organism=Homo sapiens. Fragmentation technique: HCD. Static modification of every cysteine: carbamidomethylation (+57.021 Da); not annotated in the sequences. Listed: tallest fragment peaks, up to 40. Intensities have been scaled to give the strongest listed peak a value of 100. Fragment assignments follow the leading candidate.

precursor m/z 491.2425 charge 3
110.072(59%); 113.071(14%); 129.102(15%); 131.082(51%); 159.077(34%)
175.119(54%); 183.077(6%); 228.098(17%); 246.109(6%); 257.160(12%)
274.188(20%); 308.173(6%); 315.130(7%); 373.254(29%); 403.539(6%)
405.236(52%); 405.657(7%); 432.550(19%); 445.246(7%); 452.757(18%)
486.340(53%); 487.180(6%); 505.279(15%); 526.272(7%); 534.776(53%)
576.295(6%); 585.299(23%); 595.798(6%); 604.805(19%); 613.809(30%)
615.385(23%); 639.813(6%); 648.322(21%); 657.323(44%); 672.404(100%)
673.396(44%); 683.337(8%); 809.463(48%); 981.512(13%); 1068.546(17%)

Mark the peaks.
672.404 is y6, 110.072 is immonium H, 175.119 is y1, 486.340 is y4, 534.776 is y10²⁺, 405.236 is y7²⁺, 131.082 is a2, 809.463 is y7, 657.323 is y13²⁺, 159.077 is b2, 613.809 is y12²⁺, 373.254 is y3, 615.385 is y5, 585.299 is y11²⁺, 648.322 is y13-H2O²⁺, 274.188 is y2, 604.805 is y12-H2O²⁺, 228.098 is b3-H2O, 1068.546 is y10, 981.512 is y9, 257.160 is y2-NH3, 576.295 is y11-H2O²⁺, 246.109 is b3

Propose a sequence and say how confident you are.
* ASSGTSGDHGELVVR (almost certain, 99%)